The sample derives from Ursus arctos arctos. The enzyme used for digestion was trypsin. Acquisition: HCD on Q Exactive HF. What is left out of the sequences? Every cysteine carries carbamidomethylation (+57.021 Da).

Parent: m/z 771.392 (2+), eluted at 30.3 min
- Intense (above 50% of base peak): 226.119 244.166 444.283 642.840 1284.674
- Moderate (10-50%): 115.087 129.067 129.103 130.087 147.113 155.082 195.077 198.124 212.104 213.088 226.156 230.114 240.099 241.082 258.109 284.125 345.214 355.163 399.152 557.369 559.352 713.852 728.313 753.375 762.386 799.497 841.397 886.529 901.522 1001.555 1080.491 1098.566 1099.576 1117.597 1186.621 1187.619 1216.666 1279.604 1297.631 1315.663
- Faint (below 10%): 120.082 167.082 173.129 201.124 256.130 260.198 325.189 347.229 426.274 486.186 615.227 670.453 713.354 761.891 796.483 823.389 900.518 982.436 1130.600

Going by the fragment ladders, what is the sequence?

Since the precursor at m/z 771.392 has charge 2+, its neutral mass is 1540.769 Da.

y fragments, read from the C-terminus, starting with one water and one proton (19.018):
y1 147.113: +128.095 = K
y2 260.198: +113.085 = L/I
y3 347.229: +87.031 = S
y4 444.283: +97.054 = P
y5 557.369: +113.086 = L/I
y6 670.453: +113.084 = L/I
y7 799.497: +129.044 = E
y8 886.529: +87.032 = S
y9 1001.555: +115.026 = a gap consistent with D
y10 1130.600: +129.045 = E
y11 1187.619: +57.019 = G
y12 1284.674: +97.055 = P
How far from the last y ion to MH+? 257.10 = a gap consistent with A + W, or C(+57.02) + P, or E + Q

b ladder from the N-terminus, baseline proton = 1.007:
b2 258.109: +257.102 = a gap consistent with A + W, or C(+57.02) + P, or E + Q
b3 355.163: +97.054 = P

From these steps alone: (257.102 Da)PGE(115.026 Da)SELLPSLK. L is written for L/I.

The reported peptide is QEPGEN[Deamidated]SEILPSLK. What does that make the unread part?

257.102 = QE (calculated 257.101)
115.026 = N[Deamidated] (calculated 115.027)
Calculated mass 1540.762 Da; observed 1540.769 Da.

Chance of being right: 99%
Ion assignments:
  444.283 y4+
  642.840 y12++
  1284.674 y12+
  886.529 y8+
  1001.555 y9+
  129.103 y1-H2O+
  230.114 a2+
  284.125 internal EPG
  240.099 b2-H2O+
  258.109 b2+
  399.152 internal PGEN[Deamidated]
  147.113 y1+
  1187.619 y11+
  557.369 y5+
  762.386 parent-H2O++
  155.082 internal PG
  355.163 b3+
  130.087 y1-NH3+
  241.082 b2-NH3+
  1080.491 b10-H2O+
  799.497 y7+
  260.198 y2+
  670.453 y6+
  201.124 internal SL
  173.129 internal SL-CO
  1130.600 y10+
  426.274 y4-H2O+
  615.227 internal PGEN[Deamidated]SE
  347.229 y3+
  486.186 internal PGEN[Deamidated]S